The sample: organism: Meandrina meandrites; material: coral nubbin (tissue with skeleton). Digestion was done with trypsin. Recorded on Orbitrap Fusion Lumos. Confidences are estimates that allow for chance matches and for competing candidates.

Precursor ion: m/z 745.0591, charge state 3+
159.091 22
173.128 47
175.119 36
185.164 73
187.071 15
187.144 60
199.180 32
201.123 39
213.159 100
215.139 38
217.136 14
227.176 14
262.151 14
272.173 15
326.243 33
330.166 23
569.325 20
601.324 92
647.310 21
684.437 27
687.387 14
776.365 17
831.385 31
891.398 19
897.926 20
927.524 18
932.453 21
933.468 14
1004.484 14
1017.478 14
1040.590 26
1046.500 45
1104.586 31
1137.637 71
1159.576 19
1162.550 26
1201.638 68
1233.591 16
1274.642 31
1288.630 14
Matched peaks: y9+ 1104.586, y10+ +P 1201.638, y10++ 601.324, y15++ 897.926, b2+ +VL 213.159, b3+ +I 326.243, y9-CH4SO+ 1040.590, y10-CH4SO+ 1137.637, y10-CH4SO++ 569.325, a2+ 185.164
Proposed peptide: VLIIGDEEYPPYM[+15.9949]RPPLSK
Confidence in the match: 0.90
Other possibilities: -
Calculated mass: 2232.1500 Da
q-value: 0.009
Neutral mass: 2232.155 Da
Stretches of unproven order: V1-L2, G5-Y9, P11-K19